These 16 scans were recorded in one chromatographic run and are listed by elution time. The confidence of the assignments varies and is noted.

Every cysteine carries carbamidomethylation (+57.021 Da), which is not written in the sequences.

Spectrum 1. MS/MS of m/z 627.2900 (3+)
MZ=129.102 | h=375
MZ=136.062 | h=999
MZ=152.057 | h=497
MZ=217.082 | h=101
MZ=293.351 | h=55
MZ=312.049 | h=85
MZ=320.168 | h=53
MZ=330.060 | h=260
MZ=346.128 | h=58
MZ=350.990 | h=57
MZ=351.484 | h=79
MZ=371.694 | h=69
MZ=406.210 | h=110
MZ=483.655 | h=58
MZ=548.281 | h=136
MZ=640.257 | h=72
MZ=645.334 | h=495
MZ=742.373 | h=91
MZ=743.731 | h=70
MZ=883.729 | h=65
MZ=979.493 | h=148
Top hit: STKPNSSTPAS[Phospho]PPGTASGR [80%]
Peaks accounted for:
645.334,y(7)
979.493,y(11)-H3PO4
548.281,y(6)
406.210,y(9)-H3PO4 2+
742.373,y(8)
371.694,y(8) 2+

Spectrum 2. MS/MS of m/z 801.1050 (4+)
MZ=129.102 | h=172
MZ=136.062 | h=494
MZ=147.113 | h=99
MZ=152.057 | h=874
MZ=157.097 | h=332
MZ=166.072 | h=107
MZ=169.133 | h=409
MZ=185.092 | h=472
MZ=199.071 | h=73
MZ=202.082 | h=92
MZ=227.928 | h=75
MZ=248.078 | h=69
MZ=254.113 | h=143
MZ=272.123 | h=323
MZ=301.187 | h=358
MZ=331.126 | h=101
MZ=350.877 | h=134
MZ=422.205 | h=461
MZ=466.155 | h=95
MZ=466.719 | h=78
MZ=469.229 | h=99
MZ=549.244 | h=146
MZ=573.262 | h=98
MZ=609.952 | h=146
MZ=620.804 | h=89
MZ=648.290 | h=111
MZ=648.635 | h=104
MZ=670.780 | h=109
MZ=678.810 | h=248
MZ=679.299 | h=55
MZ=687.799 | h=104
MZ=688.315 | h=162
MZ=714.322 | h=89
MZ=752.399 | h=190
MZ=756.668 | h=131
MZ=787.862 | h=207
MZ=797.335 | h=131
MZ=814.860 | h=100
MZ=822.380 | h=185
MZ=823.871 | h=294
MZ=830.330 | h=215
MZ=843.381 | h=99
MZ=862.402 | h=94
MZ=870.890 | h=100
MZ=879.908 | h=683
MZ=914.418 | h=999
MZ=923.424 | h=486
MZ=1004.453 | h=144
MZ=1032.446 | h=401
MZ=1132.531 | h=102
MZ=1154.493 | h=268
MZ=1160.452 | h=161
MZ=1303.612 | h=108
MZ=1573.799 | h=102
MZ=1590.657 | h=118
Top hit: SPSPSSPAAVNHHSSSDISPVSNESTSSS[Phospho]PGK [40%] / SPSPSSPAAVNHHSSSDISPVSNESTS[Phospho]SSPGK [15%] / SPSPSSPAAVNHHSSSDISPVSNES[Phospho]TSSSPGK [15%] / SPSPSSPAAVNHHSSSDISPVSNESTSS[Phospho]SPGK [10%]
Positional isomers that this scan does not fully resolve.
Peaks accounted for under the best match:
914.418,b(19)-H2O 2+
879.908,b(18) 2+
923.424,b(19) 2+
185.092,b(2)
301.187,y(3)
157.097,a(2)
272.123,b(3)
678.810,b(14) 2+
830.330,y(8)
129.102,y(1)-H2O
1160.452,y(11)
549.244,b(17) 3+
254.113,b(3)-H2O
648.290,b(20) 3+
1132.531,b(12)
331.126,internal SNE
870.890,b(18)-H2O 2+
814.860,b(17)-NH3 2+
147.113,y(1)
202.082,internal SN

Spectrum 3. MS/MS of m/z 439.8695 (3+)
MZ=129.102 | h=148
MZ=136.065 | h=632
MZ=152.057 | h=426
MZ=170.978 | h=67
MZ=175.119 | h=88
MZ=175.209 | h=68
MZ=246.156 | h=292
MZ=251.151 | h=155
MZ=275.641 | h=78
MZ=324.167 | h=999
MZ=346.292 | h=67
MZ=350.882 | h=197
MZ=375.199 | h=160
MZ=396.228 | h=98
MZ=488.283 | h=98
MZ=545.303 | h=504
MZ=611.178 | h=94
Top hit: HNGSLS[Phospho]PGLEAR [75%] / HNGS[Phospho]LSPGLEAR [15%]
Positional isomers that this scan does not fully resolve.
Peaks accounted for under the best match:
545.303,y(5)
246.156,y(2)
375.199,y(3)
488.283,y(4)
175.119,y(1)

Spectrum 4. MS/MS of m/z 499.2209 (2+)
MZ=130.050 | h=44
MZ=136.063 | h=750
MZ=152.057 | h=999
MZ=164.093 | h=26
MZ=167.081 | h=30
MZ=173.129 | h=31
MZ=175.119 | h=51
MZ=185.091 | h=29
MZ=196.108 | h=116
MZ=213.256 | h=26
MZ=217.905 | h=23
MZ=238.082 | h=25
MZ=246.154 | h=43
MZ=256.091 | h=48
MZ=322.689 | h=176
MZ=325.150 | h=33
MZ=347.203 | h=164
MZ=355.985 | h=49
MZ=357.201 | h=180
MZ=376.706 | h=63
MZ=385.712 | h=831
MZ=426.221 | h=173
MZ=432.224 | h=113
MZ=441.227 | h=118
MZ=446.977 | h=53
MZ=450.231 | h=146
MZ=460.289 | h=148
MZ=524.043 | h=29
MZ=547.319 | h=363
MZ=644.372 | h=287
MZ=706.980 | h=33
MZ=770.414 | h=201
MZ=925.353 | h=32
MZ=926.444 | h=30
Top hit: [Acetyl]-SGS[Phospho]PSLTAR [99%]
Peaks accounted for:
385.712,y(8)-H3PO4 2+
547.319,y(5)
644.372,y(6)
770.414,y(8)-H3PO4
357.201,y(7)-H3PO4 2+
322.689,y(6) 2+
347.203,y(3)
460.289,y(4)
450.231,prec-H3PO4 2+
175.119,y(1)
256.091,b(3)-H3PO4
130.050,b(1)
246.154,y(2)
167.081,internal PS-H2O
185.091,internal PS

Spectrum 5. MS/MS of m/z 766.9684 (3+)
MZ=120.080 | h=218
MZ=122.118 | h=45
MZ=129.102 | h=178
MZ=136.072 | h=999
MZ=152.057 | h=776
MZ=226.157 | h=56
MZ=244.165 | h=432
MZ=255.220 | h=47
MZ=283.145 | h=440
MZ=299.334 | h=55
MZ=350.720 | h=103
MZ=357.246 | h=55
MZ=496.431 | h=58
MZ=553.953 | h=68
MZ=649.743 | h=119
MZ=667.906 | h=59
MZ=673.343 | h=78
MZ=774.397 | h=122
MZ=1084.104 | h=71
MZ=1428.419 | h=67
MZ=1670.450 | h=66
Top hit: YFDNKDDDS[Phospho]DTETSNDLPK [65%] / YFDNKDDDSDT[Phospho]ETSNDLPK [20%]
Positional isomers that this scan does not fully resolve.
Peaks accounted for under the best match:
283.145,a(2)
244.165,y(2)
120.080,F immonium
129.102,y(1)-H2O
774.397,y(7)
649.743,b(11)-H3PO4 2+
673.343,y(6)
226.157,y(2)-H2O
357.246,y(3)

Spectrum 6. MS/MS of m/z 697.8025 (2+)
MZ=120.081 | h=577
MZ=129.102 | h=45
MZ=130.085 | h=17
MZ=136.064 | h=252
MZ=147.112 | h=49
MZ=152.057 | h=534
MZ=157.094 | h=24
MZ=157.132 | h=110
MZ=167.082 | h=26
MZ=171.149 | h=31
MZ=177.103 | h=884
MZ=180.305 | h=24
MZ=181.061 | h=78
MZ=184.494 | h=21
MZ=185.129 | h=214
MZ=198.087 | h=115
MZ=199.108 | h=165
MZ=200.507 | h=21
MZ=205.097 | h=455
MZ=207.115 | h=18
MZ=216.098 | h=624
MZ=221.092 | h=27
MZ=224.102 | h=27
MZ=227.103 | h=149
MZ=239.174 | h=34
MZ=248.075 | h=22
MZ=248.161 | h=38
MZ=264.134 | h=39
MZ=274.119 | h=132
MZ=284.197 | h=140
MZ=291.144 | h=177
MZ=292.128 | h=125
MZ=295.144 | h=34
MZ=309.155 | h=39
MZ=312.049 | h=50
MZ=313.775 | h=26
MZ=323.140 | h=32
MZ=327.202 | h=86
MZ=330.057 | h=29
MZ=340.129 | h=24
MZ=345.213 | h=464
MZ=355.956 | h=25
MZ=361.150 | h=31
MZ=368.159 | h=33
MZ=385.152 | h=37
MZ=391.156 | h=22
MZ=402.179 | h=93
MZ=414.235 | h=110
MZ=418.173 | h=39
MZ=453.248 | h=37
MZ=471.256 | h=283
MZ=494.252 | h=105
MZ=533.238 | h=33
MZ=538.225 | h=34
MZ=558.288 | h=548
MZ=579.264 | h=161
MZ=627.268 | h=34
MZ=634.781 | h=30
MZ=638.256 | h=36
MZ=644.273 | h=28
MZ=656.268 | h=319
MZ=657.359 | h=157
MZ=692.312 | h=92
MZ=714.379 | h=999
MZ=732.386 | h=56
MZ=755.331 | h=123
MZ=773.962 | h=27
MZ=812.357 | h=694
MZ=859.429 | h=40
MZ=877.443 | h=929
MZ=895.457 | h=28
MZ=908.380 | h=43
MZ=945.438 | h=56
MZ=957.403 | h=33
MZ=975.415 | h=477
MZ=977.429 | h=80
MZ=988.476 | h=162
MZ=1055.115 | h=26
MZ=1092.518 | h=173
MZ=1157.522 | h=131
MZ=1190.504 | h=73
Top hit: GFSQYGVSGS[Phospho]PTK [99%]
Peaks accounted for:
714.379,y(8)-H3PO4
877.443,y(9)-H3PO4
177.103,a(2)
812.357,y(8)
216.098,internal SQ
120.081,F immonium
558.288,y(6)-H3PO4
975.415,y(9)
345.213,y(3)
205.097,b(2)
656.268,y(6)
471.256,y(5)-H3PO4
1092.518,y(11)-H3PO4
199.108,internal PT
657.359,y(7)-H3PO4
274.119,b(3)-H2O
292.128,b(3)
755.331,y(7)
198.087,internal SQ-H2O
414.235,y(4)-H3PO4
402.179,b(4)-H2O
327.202,y(3)-H2O
1190.504,y(11)
147.112,y(1)
129.102,y(1)-H2O
264.134,a(3)
248.161,y(2)
638.256,y(6)-H2O
957.403,y(9)-H2O
221.092,internal YG
130.085,y(1)-NH3

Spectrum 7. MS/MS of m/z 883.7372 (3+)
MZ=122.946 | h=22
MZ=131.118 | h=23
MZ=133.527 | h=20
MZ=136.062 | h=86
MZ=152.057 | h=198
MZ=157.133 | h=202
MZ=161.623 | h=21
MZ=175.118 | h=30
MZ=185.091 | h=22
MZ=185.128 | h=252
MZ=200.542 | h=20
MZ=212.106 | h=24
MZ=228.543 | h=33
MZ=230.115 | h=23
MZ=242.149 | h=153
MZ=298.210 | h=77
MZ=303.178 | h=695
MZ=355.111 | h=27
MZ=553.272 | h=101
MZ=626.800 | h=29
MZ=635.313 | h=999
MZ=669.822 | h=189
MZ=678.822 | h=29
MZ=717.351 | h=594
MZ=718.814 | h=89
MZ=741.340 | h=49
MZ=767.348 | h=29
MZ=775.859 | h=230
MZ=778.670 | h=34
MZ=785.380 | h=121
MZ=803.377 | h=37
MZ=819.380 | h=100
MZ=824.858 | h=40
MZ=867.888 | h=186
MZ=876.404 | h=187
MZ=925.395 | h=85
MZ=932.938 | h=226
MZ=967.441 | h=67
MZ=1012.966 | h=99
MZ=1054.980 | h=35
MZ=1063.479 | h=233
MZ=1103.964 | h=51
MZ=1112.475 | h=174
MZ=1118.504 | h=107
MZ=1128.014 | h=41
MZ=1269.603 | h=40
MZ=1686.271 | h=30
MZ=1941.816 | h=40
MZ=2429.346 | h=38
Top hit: ALIQTCLNSPDS[Phospho]PPRSDPTTDQR [99%]
Peaks accounted for:
635.313,y(11) 2+
303.178,y(2)
717.351,y(6)
185.128,b(2)
1063.479,y(19)-H3PO4 2+
775.859,y(14)-H3PO4 2+
932.938,y(17)-H3PO4 2+
157.133,a(2)
669.822,y(12)-H3PO4 2+
876.404,y(16)-H3PO4 2+
1112.475,y(19) 2+
242.149,internal IQ
553.272,internal PPRSD
819.380,y(15)-H3PO4 2+
1012.966,y(18)-H3PO4 2+
718.814,y(12) 2+
925.395,y(16) 2+
298.210,b(3)
1103.964,y(19)-NH3 2+
1269.603,y(11)
824.858,y(14) 2+
175.118,y(1)
626.800,y(11)-NH3 2+
230.115,internal QT
185.091,internal SP

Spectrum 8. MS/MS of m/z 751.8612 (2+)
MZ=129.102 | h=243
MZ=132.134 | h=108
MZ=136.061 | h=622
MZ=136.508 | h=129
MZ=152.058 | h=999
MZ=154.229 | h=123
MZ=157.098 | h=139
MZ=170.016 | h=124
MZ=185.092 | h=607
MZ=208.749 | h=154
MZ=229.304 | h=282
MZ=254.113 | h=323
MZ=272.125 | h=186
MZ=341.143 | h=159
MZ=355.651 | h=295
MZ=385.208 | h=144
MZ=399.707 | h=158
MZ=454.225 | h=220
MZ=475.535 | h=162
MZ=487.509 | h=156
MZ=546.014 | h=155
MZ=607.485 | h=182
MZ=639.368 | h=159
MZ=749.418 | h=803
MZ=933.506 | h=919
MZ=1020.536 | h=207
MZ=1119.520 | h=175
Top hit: SPSLSPSPPS[Phospho]PLEK [85%]
Peaks accounted for:
933.506,y(9)-H3PO4
749.418,y(7)-H3PO4
185.092,b(2)
254.113,b(3)-H2O
129.102,y(1)-H2O
454.225,b(5)-H2O
1020.536,y(10)-H3PO4
272.125,b(3)
385.208,b(4)
157.098,a(2)

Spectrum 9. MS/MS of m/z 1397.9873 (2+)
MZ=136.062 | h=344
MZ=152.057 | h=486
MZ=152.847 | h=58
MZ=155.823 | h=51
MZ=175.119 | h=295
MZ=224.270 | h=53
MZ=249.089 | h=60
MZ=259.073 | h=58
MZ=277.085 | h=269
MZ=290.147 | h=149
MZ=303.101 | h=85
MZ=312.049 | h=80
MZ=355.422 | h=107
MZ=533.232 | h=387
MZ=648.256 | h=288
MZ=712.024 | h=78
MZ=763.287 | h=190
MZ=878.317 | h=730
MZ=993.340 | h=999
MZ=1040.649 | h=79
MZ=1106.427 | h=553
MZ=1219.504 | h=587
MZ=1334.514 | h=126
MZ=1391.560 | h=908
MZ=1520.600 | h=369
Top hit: M[Oxidation]ESEGGADDS[Phospho]AEEGDLLDDDDNEDR [50%] / M[Oxidation]ES[Phospho]EGGADDSAEEGDLLDDDDNEDR [50%]
Positional isomers that this scan does not fully resolve.
Peaks accounted for under the best match:
993.340,y(8)
1391.560,y(12)
878.317,y(7)
1219.504,y(10)
1106.427,y(9)
533.232,y(4)
1520.600,y(13)
175.119,y(1)
648.256,y(5)
277.085,b(2)
763.287,y(6)
290.147,y(2)
1334.514,y(11)
249.089,a(2)
259.073,b(2)-H2O

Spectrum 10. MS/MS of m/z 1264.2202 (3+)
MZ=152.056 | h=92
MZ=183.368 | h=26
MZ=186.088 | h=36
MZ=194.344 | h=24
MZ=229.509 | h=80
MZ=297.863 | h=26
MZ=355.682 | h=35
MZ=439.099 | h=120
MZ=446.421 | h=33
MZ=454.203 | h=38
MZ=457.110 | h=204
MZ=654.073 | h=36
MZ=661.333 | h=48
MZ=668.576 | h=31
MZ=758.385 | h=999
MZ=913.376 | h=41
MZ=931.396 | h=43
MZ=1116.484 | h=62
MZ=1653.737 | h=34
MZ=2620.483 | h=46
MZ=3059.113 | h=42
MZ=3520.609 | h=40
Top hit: GQPGNAYDGAGQPSAAYLSM[Oxidation]SQGAVANANST[Phospho]PPPYER [20%] / GQPGNAYDGAGQPSAAYLSM[Oxidation]SQGAVANANS[Phospho]TPPPYER [15%] / GQPGNAYDGAGQPSAAY[Phospho]LSM[Oxidation]SQGAVANANSTPPPYER [5%] / GQPGNAYDGAGQPSAAYLSM[Oxidation]S[Phospho]QGAVANANSTPPPYER [5%]
Positional isomers that this scan does not fully resolve.
Peaks accounted for under the best match:
758.385,y(6)
1116.484,b(12)
661.333,y(5)
931.396,b(10)
913.376,b(10)-H2O
454.203,b(5)
186.088,b(2)

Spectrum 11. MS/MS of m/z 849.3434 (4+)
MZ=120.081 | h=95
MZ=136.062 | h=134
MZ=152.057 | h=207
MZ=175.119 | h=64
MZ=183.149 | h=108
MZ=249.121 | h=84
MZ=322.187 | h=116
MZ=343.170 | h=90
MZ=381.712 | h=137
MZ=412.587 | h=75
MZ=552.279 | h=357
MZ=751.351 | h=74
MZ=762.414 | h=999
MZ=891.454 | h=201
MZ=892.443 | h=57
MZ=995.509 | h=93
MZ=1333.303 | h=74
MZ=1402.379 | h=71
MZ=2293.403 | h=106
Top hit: FEEES[Phospho]KEPVADEEEEDSDDDVEPITEFR [35%] / FEEESKEPVADEEEEDS[Phospho]DDDVEPITEFR [25%]
Positional isomers that this scan does not fully resolve.
Peaks accounted for under the best match:
762.414,y(6)
552.279,y(4)
891.454,y(7)
381.712,y(6) 2+
322.187,y(2)
120.081,F immonium
249.121,a(2)
175.119,y(1)

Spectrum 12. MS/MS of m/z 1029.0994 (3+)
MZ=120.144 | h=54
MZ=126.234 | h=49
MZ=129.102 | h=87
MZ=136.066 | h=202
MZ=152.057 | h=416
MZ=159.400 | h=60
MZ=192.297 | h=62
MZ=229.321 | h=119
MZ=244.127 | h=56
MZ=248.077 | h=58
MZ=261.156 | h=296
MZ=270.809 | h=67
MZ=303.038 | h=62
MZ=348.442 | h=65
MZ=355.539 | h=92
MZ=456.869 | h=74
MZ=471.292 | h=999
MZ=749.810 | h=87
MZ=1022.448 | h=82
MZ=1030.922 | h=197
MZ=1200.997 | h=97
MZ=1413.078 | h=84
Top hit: KPVNYS[Phospho]QFDHSDSDDDFVS[Phospho]ATVPLNK [5%] / KPVNY[Phospho]SQFDHSDSDDDFVS[Phospho]ATVPLNK [5%] / KPVNYSQFDHS[Phospho]DSDDDFVS[Phospho]ATVPLNK [5%] / KPVNYSQFDHSDS[Phospho]DDDFVS[Phospho]ATVPLNK [5%]
Positional isomers that this scan does not fully resolve.
Peaks accounted for under the best match:
471.292,y(4)
261.156,y(2)
749.810,b(12) 2+
129.102,y(1)-H2O
1413.078,b(24) 2+
244.127,y(2)-NH3

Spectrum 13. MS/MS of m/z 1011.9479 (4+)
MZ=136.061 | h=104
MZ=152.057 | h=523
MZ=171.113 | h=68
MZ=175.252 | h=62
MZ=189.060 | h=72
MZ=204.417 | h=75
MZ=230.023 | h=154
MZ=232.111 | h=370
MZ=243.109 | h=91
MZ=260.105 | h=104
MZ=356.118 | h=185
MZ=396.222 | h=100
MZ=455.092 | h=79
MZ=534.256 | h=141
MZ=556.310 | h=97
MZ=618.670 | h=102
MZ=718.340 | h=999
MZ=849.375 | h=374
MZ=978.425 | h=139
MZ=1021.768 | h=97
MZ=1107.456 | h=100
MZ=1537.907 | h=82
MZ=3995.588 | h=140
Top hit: NQMGDSNISS[Phospho]PGLQPSTQLSNLGSTETLEEMPSGSQDK [25%] / NQMGDSNIS[Phospho]SPGLQPSTQLSNLGSTETLEEMPSGSQDK [5%] / NQMGDS[Phospho]NISSPGLQPSTQLSNLGSTETLEEMPSGSQDK [5%]
Positional isomers that this scan does not fully resolve.
Peaks accounted for under the best match:
718.340,y(7)
849.375,y(8)
232.111,internal QM-CO
534.256,y(5)
978.425,y(9)
260.105,internal QM
1107.456,y(10)
243.109,b(2)
171.113,internal GL

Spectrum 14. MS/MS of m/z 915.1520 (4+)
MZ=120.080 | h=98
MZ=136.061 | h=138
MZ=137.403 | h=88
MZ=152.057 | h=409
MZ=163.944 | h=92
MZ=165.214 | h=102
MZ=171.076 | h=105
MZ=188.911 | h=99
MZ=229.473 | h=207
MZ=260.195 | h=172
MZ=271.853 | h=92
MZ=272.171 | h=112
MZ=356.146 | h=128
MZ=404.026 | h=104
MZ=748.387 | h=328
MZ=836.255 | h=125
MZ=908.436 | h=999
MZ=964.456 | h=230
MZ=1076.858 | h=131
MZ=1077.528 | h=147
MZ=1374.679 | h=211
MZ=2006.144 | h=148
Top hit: no peptide assigned

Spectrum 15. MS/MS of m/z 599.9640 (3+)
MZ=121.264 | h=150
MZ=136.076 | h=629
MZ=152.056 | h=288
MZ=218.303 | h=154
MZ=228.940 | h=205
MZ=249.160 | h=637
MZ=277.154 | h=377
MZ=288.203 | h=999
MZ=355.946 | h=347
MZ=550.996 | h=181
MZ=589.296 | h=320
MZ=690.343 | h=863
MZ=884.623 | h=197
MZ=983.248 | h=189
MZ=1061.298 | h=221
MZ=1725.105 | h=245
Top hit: LYIGNLS[Phospho]PAVTADDLR [90%]
Peaks accounted for:
288.203,y(2)
690.343,y(6)
249.160,a(2)
136.076,Y immonium
277.154,b(2)
589.296,y(5)

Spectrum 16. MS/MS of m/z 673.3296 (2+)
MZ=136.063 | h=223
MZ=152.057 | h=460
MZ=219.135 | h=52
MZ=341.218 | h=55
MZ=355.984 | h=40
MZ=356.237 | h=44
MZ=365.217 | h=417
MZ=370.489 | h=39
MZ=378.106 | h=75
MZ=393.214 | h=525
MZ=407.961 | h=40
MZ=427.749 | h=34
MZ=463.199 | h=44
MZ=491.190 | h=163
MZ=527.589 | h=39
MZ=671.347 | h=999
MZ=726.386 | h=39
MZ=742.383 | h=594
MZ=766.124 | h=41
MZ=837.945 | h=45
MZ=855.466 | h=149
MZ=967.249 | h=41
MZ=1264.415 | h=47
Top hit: [Gln->pyro-Glu]-QVS[Phospho]LIAPPQSSR [90%]
Peaks accounted for:
671.347,y(6)
742.383,y(7)
393.214,b(4)-H3PO4
491.190,b(4)
855.466,y(8)
378.106,b(3)
463.199,a(4)

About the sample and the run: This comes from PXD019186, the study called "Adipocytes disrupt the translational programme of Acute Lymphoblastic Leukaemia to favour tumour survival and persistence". Sample from Homo sapiens. The study asks how bone marrow adipocytes change the signalling of acute lymphoblastic leukaemia cells. Nalm-6 cells were co-cultured with 3T3-L1 adipocytes or pre-adipocytes for 24 or 72 h, then profiled by label-free phosphoproteomics. There were two biological replicates per condition, each injected twice. Conditions of this sample: strain: Nalm-6; material: leukaemia cells isolated from co-culture; health: acute lymphoblastic leukaemia; medium: RPMI 1640 with 10% FBS; extract: phosphopeptides (TiO2 enrichment). Proteolytic enzyme: trypsin. Instrument for these spectra: Q Exactive.